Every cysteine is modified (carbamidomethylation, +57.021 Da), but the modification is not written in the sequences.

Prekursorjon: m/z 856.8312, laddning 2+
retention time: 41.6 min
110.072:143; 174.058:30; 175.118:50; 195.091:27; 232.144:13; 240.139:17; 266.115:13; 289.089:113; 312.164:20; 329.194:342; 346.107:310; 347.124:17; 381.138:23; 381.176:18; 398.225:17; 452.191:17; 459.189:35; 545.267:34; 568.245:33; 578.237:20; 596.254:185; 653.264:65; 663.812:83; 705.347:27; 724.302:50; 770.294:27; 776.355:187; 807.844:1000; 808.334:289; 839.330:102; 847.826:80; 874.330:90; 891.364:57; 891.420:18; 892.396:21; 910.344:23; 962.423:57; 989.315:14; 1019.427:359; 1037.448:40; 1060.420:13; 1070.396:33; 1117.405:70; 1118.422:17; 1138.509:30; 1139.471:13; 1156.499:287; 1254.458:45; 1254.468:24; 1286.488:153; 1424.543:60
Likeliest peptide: (ac)-MDGLHGADACFS(ph)PGR (very strong)
Modifications: acetylation on the N-terminus and phosphorylation on S12
Matched peaks:
110.072:143 = immonium H; 174.058:30 = b1; 175.118:50 = y1; 195.091:27 = ?; 232.144:13 = y2; 240.139:17 = ?; 266.115:13 = ?; 289.089:113 = b2; 312.164:20 = y3-NH3; 329.194:342 = y3; 346.107:310 = b3; 347.124:17 = ?; 381.138:23 = ?; 381.176:18 = ?; 398.225:17 = ?; 452.191:17 = ?; 459.189:35 = b4; 545.267:34 = ?; 568.245:33 = ?; 578.237:20 = b5-H2O; 596.254:185 = b5; 653.264:65 = b6; 663.812:83 = y13-H3PO4^2; 705.347:27 = ?; 724.302:50 = b7; 770.294:27 = y14^2; 776.355:187 = y7-H3PO4; 807.844:1000 = precursor-H3PO4^2; 808.334:289 = ?; 839.330:102 = b8; 847.826:80 = precursor-H2O^2; 874.330:90 = y7; 891.364:57 = y8-H3PO4; 891.420:18 = ?; 892.396:21 = ?; 910.344:23 = ?; 962.423:57 = y9-H3PO4; 989.315:14 = ?; 1019.427:359 = y10-H3PO4; 1037.448:40 = ?; 1060.420:13 = ?; 1070.396:33 = b10; 1117.405:70 = y10; 1118.422:17 = ?; 1138.509:30 = ?; 1139.471:13 = ?; 1156.499:287 = y11-H3PO4; 1254.458:45 = ?; 1254.468:24 = y11; 1286.488:153 = b12-H3PO4; 1424.543:60 = ?

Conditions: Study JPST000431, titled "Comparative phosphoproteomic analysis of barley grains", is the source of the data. The study asks how abscisic acid signalling through protein phosphorylation changes during after-ripening, when barley seed dormancy is lost. Phosphoproteomes of embryos from barley grains were compared. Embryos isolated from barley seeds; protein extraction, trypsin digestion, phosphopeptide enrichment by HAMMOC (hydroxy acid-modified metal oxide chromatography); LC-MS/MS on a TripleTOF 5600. The sample: organism: Hordeum vulgare; material: seed embryo; extract: phosphopeptide enrichment (HAMMOC). For digestion, trypsin was used. The mass spectrometer used for acquisition was TripleTOF 5600.